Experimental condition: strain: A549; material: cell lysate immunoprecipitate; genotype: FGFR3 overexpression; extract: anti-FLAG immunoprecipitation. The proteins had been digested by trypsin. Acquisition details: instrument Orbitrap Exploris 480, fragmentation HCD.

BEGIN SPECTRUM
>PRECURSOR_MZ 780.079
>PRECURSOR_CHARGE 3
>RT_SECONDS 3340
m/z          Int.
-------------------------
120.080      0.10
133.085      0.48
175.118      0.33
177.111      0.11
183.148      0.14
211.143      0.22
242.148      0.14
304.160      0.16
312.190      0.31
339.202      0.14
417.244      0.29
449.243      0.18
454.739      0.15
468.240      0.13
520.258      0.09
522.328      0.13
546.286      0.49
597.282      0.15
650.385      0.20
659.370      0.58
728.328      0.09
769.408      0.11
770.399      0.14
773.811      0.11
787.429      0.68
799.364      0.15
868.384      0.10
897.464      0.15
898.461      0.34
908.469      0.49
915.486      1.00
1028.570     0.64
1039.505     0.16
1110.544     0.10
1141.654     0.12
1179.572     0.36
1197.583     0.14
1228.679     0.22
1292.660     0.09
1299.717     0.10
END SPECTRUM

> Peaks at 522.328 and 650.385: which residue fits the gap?
Spacing 128.057 -> glutamine (Q), residue mass 128.059.

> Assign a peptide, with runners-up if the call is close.
PLTPLQEEMASLLQQIEIER (prob. 0.99)

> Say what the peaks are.
y1 (175.118); y2 (304.160); y3 (417.244); y4 (546.286); y5 (659.370); y6 (787.429); y7 (915.486); y8 (1028.570); y9 (1141.654); y10 (1228.679); y11 (1299.717); b2 (211.143); b3 (312.190); b5 (522.328); b6 (650.385); b8 (908.469); b9 (1039.505); b10 (1110.544); b11 (1197.583); y6-NH3 (770.399); y7-NH3 (898.461); y7-H2O++ (449.243); b11-H2O (1179.572); b12-H2O (1292.660); a2 (183.148); internal LQ (242.148); internal PLQ (339.202); internal PLQE (468.240); internal PLQEE (597.282); internal PLQEEM (728.328)

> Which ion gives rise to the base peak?
That's y7 at m/z 915.486, in other words the last 7 residues (QQIEIER), charge 1+.

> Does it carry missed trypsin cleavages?
None present.

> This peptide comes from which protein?
Large ribosomal subunit protein mL46 (MRPL46, Q9H2W6), residues 62 to 81.